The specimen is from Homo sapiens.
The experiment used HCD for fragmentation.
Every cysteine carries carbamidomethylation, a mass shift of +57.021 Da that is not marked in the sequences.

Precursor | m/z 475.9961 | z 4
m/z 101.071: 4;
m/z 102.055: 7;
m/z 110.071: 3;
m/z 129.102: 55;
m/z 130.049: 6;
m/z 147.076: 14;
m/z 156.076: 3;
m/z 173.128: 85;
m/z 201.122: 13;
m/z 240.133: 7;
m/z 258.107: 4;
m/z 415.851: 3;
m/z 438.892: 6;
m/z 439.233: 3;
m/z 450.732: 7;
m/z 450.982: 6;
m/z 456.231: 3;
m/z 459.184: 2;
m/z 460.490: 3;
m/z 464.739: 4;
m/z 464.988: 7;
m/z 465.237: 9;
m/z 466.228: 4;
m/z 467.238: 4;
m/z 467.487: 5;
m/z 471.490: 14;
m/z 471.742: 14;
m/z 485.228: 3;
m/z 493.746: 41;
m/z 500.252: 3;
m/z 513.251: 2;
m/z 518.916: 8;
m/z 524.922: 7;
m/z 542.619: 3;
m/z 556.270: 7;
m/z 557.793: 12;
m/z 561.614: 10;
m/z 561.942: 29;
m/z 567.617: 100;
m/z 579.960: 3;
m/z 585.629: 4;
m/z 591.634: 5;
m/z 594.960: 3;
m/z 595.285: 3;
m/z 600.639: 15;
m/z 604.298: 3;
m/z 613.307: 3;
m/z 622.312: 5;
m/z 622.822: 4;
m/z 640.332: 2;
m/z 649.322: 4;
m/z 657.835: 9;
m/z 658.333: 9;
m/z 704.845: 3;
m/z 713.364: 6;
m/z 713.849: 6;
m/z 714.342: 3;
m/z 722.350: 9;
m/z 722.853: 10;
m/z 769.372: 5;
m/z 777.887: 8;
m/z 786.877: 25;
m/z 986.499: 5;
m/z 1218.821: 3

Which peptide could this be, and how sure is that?
TVKEEAEKPEREAKEQ (prob. 0.99)

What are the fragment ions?
| m/z | ion |
|---|---|
| 101.07 | Q immonium |
| 102.06 | E immonium |
| 130.05 | y_1-NH3 |
| 147.08 | y_1 |
| 173.13 | a_2 |
| 201.12 | b_2 |
| 258.11 | y_2-H2O |
| 438.89 | y_11^3+ |
| 450.73 | y_15^4+ |
| 450.98 | y_15^4+ isotope |
| 471.49 | parent-H2O^4+ |
| 471.74 | parent-NH3^4+ |
| 485.23 | y_8-NH3^2+ |
| 493.75 | y_8^2+ |
| 524.92 | y_13^3+ |
| 542.62 | b_14^3+ |
| 557.79 | y_9^2+ |
| 567.62 | y_14^3+ |
| 585.63 | b_15^3+ |
| 600.64 | y_15^3+ |
| 604.30 | y_5 |
| 613.31 | y_10-H2O^2+ |
| 622.31 | y_10^2+ |
| 640.33 | b_6-H2O |
| 649.32 | y_11-NH3^2+ |
| 657.84 | y_11^2+ |
| 658.33 | b_6 |
| 704.85 | b_12-H2O^2+ |
| 713.36 | y_12-H2O^2+ |
| 713.85 | b_12^2+ |
| 722.35 | y_12^2+ |
| 722.85 | y_12^2+ isotope |
| 769.37 | b_7-H2O |
| 786.88 | y_13^2+ |
| 986.50 | y_8 |